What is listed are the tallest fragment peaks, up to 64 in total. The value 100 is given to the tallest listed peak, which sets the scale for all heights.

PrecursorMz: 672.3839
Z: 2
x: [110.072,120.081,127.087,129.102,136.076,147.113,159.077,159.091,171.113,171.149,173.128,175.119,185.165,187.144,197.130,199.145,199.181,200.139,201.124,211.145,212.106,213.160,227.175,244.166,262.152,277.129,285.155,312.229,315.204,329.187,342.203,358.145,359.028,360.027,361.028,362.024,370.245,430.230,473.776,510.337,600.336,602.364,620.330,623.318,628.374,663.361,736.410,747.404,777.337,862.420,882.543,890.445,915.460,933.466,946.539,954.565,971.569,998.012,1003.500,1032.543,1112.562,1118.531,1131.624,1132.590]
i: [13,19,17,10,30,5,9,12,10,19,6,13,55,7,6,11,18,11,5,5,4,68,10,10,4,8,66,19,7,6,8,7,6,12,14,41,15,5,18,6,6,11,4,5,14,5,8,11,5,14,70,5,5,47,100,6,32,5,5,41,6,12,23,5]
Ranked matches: {"LVVVADFAVDAPK": "99%"}
Modifications: none | Molecular formula: C63H102N14O18 | Monoisotopic mass: 1342.7497 Da | Bond coverage: 9 of 12 | Organism: Pseudomonas aeruginosa | Observed mass: 1342.753 Da | Residues whose order the peaks leave open: L1-V2, A5-D6, A8-V9
Annotated peaks: 147.113 y1 | 244.166 y2 | 315.204 y3 | 430.230 y4 | 600.336 y6 | 747.404 y7 | 933.466 y9 | 1032.543 y10 | 213.160 b2 | 312.229 b3 | 129.102 y1-18 | 915.460 y9-18 | 185.165 a2 | 120.081 immonium F

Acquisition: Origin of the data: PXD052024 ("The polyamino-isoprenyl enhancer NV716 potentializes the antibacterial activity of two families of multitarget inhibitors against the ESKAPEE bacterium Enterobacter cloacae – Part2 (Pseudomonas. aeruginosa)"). Origin (species): Pseudomonas aeruginosa BWHPSA046. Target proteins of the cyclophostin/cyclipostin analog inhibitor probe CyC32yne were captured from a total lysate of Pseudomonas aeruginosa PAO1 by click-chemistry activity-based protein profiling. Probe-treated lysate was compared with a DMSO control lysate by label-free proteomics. Sample conditions: strain: PAO1; material: total cell lysate; extract: streptavidin enrichment of desthiobiotin-clicked proteins. The protein sample was treated with trypsin for digestion. Mass spectrometer: Q Exactive Plus. Charge deconvolution was applied to those fragments whose charge was readable.